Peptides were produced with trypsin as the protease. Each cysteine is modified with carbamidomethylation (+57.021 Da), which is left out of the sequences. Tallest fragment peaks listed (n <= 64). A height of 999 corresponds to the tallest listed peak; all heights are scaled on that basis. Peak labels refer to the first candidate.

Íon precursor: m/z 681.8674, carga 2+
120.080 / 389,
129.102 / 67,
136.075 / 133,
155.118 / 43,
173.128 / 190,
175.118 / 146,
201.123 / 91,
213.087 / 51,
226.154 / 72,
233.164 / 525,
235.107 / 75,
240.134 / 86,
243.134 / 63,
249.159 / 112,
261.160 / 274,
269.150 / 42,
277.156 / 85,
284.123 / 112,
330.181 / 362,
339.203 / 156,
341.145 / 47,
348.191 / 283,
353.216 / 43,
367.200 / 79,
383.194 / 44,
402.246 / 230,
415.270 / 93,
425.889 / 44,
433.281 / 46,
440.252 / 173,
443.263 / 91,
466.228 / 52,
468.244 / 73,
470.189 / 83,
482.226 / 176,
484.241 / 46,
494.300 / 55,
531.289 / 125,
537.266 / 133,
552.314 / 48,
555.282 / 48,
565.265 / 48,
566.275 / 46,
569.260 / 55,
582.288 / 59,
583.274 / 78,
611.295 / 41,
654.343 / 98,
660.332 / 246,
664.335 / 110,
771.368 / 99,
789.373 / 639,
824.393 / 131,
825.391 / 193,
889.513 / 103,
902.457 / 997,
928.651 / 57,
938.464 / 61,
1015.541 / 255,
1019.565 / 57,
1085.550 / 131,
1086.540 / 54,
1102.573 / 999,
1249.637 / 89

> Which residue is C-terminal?
R (arginine).

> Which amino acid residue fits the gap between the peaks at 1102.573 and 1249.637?
The gap comes to 147.064. The residue that fits is phenylalanine (F), residue mass 147.068.

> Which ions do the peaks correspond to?
* 175.118 = y1
* 402.246 = y4
* 531.289 = y5
* 660.332 = y6
* 789.373 = y7
* 902.457 = y8
* 1015.541 = y9
* 1102.573 = y10
* 1249.637 = y11
* 261.160 = b2
* 348.191 = b3
* 771.368 = y7-H2O
* 1085.550 = y10-NH3
* 330.181 = b3-H2O
* 443.263 = b4-H2O
* 233.164 = a2
* 173.128 = int. SI-CO
* 201.123 = int. SI
* 235.107 = int. FS
* 243.134 = int. IE
* 120.080 = immonium F

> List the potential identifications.
LFSIIEEEGGLR
P(correct): 0.99

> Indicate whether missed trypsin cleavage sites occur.
Zero missed sites.

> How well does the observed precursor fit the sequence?
+0.9 ppm, based on a calculated m/z of 681.8668.

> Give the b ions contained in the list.
b2 and b3.

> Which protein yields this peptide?
Intracellular protein transport protein USO1 (USO1, P25386), residues 232 to 243.